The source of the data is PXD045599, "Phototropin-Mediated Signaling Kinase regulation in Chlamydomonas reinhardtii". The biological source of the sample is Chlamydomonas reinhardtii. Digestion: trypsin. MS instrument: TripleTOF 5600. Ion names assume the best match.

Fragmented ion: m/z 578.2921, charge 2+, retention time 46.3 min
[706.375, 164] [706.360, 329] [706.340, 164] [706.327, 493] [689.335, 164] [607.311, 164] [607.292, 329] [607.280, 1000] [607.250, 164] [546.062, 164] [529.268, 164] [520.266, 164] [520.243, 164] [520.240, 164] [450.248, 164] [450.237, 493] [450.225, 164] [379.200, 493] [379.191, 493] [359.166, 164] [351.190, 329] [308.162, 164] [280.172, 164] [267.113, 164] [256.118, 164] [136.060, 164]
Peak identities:
* 308.162 = b3
* 359.166 = y3-NH3
* 379.200 = b4
* 450.237 = b5
* 520.243 = y5
* 607.280 = y6
* 689.335 = y7-NH3
* 706.340 = y7
Matches:
1. (-17.03)-QPVAAVSGSNSR, probability 90%
Molecular formula: C47H78N16O18
Calculated monoisotopic mass: 1154.5680 Da
Precursor error: +1.4 ppm
Share of listed intensity explained: 41%
Backbone bonds with an ion: 5 of 11
From protein: Rhodanese domain-containing protein (CHLRE_09g416850v5, A0A2K3DG19)
Residues: 1189-1200
Precursor neutral mass: 1154.570 Da
Residues the ladder does not order: Q1-V3, G8-R12